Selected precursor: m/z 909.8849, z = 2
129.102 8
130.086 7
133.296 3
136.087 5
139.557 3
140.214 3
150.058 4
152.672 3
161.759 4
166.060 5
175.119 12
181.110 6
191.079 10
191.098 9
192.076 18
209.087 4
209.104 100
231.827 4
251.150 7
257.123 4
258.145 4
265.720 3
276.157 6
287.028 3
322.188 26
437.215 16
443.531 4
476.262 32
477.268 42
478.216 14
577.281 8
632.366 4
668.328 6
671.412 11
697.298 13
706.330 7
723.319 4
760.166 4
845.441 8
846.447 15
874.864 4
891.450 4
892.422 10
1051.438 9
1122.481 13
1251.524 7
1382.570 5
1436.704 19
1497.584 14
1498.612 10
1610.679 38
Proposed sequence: AHLDMEAGC(+57.02)QEVSDEK
Estimated confidence: 99%
Formula: C72H115N21O30S2; Precursor error: -0.4 ppm; Cleavages seen: 10 of 15; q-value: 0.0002; Protein: Transcriptional regulator YwtF (ywtF3, A0ABY3Z4S5); Taxon: Streptomyces rimosus
Interpreted peaks: 209.104 b2, 1610.679 y14, 322.188 b3, 437.215 b4, 1497.584 y13, 478.216 y4, 697.298 b6, 1122.481 y10, 1051.438 y9, 577.281 y5, 129.102 y1-H2O, 1251.524 y11, 706.330 y6, 251.150 internal-HL, 130.086 y1-NH3, 276.157 y2, 181.110 a2, 1382.570 y12, 258.145 y2-H2O

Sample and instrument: Taxonomy: Streptomyces rimosus subsp. rimosus. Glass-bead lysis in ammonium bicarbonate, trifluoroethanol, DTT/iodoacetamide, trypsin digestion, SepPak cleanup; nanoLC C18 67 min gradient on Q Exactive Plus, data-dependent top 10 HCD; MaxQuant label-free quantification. Peptides were produced with trypsin as the protease. The peak lists were processed by MaxQuant, which moves fragments of known charge to their 1+ m/z.